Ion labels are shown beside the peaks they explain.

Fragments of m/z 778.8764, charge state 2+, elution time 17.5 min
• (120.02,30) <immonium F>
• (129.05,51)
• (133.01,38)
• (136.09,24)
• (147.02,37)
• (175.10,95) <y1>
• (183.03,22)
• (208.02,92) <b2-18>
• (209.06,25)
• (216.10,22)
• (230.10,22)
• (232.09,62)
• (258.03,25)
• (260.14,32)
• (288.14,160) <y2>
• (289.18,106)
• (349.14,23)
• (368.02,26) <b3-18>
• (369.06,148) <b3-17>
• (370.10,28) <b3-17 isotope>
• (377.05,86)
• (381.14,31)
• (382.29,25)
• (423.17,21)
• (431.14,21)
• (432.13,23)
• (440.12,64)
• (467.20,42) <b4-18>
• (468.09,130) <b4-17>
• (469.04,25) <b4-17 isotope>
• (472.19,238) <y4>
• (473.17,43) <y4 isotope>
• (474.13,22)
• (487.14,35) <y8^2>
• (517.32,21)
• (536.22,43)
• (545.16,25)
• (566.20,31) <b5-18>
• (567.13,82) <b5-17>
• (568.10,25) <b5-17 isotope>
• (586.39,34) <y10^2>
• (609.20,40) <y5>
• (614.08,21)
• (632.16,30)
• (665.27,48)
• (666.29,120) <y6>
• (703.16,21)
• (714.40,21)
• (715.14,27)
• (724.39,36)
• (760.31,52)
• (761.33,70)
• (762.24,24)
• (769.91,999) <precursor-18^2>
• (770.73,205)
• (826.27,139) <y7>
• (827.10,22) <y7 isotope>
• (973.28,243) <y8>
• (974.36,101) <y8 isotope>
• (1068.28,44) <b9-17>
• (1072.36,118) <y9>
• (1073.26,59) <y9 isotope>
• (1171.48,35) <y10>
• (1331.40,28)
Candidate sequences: {"QPC[+57.0215]VVFC[+57.0215]GHPSLR": "99%"}
Molecular formula: C67H105N21O18S2 | Theoretical neutral mass: 1555.7388 Da | Error: -0.3 ppm | Explained intensity: 69% | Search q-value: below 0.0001 | Protein match: Integrator complex subunit 9 (IntS9, Q95TS5) | Protein positions: 389-401 | Species: Drosophila melanogaster | Measured neutral mass: 1555.738 Da | Residues whose order the peaks leave open: Q1-C3, P10-S11

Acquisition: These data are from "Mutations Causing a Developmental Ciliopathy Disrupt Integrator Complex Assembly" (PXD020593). Species listed for the study: Drosophila melanogaster and Homo sapiens. Nuclear extracts, anti-FLAG agarose immunoprecipitation, S-Trap digestion with trypsin; nanoLC-MS/MS on C18 PepMap column, Orbitrap Fusion, positive mode top-speed DDA with ion-trap CID MS/MS, label free. Conditions of this sample: strain: S2. The digesting enzyme was trypsin. Tandem mass spectra were obtained on Orbitrap Fusion. Low-resolution MS/MS; allow 0.5 m/z on fragment masses.